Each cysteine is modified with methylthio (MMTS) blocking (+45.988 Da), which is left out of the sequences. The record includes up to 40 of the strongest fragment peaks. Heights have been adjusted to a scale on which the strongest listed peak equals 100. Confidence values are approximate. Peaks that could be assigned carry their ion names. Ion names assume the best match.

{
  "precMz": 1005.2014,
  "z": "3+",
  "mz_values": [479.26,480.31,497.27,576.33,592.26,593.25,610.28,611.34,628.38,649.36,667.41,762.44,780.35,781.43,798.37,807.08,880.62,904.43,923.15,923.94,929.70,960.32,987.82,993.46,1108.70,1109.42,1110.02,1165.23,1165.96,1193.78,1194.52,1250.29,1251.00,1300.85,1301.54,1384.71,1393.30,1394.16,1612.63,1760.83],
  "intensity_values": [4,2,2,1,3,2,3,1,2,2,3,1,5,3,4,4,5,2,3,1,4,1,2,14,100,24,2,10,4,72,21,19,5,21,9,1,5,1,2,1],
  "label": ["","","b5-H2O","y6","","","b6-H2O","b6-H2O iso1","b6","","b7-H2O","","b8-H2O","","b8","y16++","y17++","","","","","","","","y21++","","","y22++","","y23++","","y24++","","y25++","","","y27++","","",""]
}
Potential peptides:
#1 EVGQTLGIPLFVFGPETHMTAIVGMALGK (confidence 0.90)
Modified residues: none
Calculated mass: 3012.5817 Da
Precursor error: +0.2 ppm
Bond coverage: 9 of 28
Species: Bemisia tabaci

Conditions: The sample material stems from Bemisia tabaci. Experimental condition: material: whole adult insects; medium: cotton seedlings. Enzyme used for proteolysis: trypsin. Spectrometer: LTQ Orbitrap Velos. Expect fragment mass errors of up to 0.5 m/z.